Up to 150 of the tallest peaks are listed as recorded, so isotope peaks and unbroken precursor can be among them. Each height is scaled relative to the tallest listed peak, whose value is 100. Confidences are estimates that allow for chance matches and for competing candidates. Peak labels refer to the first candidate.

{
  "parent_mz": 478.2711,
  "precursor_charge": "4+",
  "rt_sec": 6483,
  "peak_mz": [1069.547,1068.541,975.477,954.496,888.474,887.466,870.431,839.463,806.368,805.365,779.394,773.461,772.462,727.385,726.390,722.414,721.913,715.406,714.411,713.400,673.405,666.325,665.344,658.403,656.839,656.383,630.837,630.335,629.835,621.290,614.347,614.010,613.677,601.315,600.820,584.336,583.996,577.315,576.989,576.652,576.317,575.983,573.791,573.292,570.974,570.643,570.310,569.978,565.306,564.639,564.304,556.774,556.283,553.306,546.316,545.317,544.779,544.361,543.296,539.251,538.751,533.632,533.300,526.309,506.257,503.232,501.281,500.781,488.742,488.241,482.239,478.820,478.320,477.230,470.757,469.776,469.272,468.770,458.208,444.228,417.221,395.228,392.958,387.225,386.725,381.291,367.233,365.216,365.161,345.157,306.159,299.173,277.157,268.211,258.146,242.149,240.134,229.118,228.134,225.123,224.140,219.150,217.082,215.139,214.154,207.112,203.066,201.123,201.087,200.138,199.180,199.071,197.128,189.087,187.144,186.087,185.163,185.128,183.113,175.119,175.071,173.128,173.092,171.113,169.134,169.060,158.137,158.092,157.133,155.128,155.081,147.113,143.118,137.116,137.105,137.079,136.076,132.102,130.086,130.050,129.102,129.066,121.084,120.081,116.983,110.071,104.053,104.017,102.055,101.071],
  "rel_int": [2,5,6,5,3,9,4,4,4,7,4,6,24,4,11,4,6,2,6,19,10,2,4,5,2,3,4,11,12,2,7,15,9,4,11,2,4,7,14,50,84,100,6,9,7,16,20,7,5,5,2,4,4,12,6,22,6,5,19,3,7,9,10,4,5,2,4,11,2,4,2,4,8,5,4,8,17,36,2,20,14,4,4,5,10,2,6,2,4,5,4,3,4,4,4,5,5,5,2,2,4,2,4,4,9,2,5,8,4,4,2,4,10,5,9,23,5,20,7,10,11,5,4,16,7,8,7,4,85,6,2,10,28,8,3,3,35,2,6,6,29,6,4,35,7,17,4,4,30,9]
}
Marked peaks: 175.119 -> y(1)+ +R; 417.221 -> y(3)+ +NQ; 545.317 -> y(4)+ +K; 658.403 -> y(5)+ +I; 386.725 -> y(6)++ +N; 887.466 -> y(7)+ +D; 500.781 -> y(8)++ +I; 565.306 -> y(9)++ +E; 600.820 -> y(10)++ +A; 533.300 -> y(13)+++ +RLQ; 575.983 -> y(14)+++ +Q; 613.677 -> y(15)+++ +I; 185.128 -> b(2)+ +AI; 158.092 -> y(1)-NH3+; 157.133 -> a(2)+; 526.309 -> internal QRLQ; 101.071 -> imm(Q); 102.055 -> imm(E); 158.137 -> a(2)+ M+1; 387.225 -> y(6)++ M+1; 501.281 -> y(8)++ M+1; 533.632 -> y(13)+++ M+1; 546.316 -> y(4)+ M+1; 576.317 -> y(14)+++ M+1; 576.652 -> y(14)+++ M+2; 576.989 -> y(14)+++ M+3; 614.010 -> y(15)+++ M+1; 614.347 -> y(15)+++ M+2; 888.474 -> y(7)+ M+1
Leading candidate: AIQRLQAEIDNIKNQR (confidence 0.99)
Mods: none
Formula: C80H140N28O26
Theoretical neutral mass: 1909.0494 Da
Explained intensity: 39%
Bond coverage: 12 of 15
Precursor neutral mass: 1909.055 Da

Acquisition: Biological source: Homo sapiens. Experimental condition: material: breast tumour tissue (FFPE) spiked with super-SILAC mix. The sample was digested using trypsin. MS2 fragmentation method: HCD.